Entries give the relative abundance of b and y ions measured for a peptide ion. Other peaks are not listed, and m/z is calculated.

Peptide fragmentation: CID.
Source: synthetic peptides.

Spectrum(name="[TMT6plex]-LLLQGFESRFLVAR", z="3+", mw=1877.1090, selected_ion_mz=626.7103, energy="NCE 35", mass=np.array([229.658,246.156,343.254,345.224,381.243,424.759,456.338,458.309,489.280,562.814,569.422,591.325,605.377,637.377,655.354,697.481,710.911,711.896,754.502,767.453,768.438,816.987,848.510,852.506,901.571,1030.613,1117.646]), relInt=np.array([3,3,13,7,1,100,18,7,3,2,22,7,19,6,7,14,12,18,18,36,23,52,2,56,7,27,1]), annotation=["y4++","y2","b1","y3","y6++","y7++","b2","y4","y8++","y9++","b3","y10++","y5","b9++","y11++","b4","b10++","y12++","b5","b11++","y13++","b12++","y7","b13++","b6","b7","b8"])

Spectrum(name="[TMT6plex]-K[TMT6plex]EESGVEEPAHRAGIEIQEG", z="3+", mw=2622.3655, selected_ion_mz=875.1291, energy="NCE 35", mass=np.array([333.140,358.739,423.260,466.776,486.759,495.287,544.821,555.289,587.428,609.343,639.333,673.864,688.351,703.855,716.471,722.390,745.373,757.909,768.376,816.410,817.910,826.438,845.513,846.421,889.937,904.489,932.545,940.007,954.458,968.518,972.511,989.567,1025.060,1088.635,1089.581,1109.570,1146.123,1180.607,1210.153,1217.678,1277.660,1346.720,1406.702,1514.810,1535.745]), relInt=np.array([2,6,11,4,2,11,23,2,9,40,13,100,4,6,6,9,6,19,4,6,11,19,15,15,2,23,4,15,4,11,17,6,28,11,89,11,60,6,17,19,38,23,6,2,4]), annotation=["y3","b2++","b3++","b4++","y9++","b5++","b6++","y10++","b1","b7++","y12++","b8++","y6","y13++","b2","b9++","y7","b10++","y14++","y8","y15++","b11++","b3","y16++","y17++","b12++","b4","b13++","y18++","b14++","y9","b5","b15++","b6","b16++","y10","b17++","y11","b18++","b7","y12","b8","y13","b10","y14"])

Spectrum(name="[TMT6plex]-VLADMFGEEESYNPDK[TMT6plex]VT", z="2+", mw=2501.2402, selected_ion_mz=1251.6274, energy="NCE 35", mass=np.array([442.323,513.360,576.392,628.387,641.330,691.419,759.427,770.372,788.472,798.883,902.514,906.496,963.517,995.451,1065.578,1087.512,1092.560,1142.564,1152.610,1192.098,1221.602,1281.652,1350.645,1410.695,1437.677,1539.738,1596.759,1600.740,1714.783,1743.828,1811.836,1874.868,1926.863,1989.895]), relInt=np.array([7,8,33,59,2,2,20,3,33,2,17,18,10,3,12,1,22,76,21,100,19,10,20,11,9,4,22,7,26,12,2,24,21,5]), annotation=["b2","b3","y3","b4","y9++","y4","b5","y11++","y5","y12++","y6","b6","b7","y15++","y7","y17++","b8","b16++","y8","b17++","b9","y9","b10","y10","b11","y11","y12","b12","b13","y13","b14","y14","b15","y15"])